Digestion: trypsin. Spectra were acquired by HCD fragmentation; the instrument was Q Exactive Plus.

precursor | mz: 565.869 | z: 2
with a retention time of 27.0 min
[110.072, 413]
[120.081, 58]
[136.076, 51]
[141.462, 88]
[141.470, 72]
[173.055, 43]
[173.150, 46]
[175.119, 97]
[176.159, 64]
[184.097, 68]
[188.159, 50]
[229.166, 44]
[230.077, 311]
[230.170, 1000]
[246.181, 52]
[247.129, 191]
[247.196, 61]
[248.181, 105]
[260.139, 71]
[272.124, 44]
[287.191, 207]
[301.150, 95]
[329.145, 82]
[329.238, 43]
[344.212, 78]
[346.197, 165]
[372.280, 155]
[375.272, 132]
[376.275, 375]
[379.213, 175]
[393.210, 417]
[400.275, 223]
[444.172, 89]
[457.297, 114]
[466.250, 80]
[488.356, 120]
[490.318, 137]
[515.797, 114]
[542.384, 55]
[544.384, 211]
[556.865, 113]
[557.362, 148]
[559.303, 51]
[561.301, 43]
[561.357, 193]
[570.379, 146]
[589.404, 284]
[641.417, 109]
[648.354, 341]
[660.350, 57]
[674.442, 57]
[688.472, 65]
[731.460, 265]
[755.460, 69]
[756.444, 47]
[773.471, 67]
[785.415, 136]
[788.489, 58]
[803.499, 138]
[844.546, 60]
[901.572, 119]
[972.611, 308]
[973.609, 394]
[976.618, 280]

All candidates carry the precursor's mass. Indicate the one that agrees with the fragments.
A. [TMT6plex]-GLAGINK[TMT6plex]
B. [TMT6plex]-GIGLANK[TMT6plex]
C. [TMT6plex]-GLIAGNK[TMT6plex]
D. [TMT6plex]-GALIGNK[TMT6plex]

Answer: B ([TMT6plex]-GIGLANK[TMT6plex]).

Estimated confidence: very high, 99%
Ion assignments:
whole tag 230.170
b(1) 287.191
a(2) 372.280
y(1) 376.275
b(2) 400.275
b(3) 457.297
y(2) 490.318
a(4) 542.384
precursor-H2O 2+ 556.865
precursor-H2O 2+ 13C 557.362
y(3) 561.357
b(4) 570.379
b(5) 641.417
y(4) 674.442
y(5) 731.460
b(6) 755.460
y(6) 844.546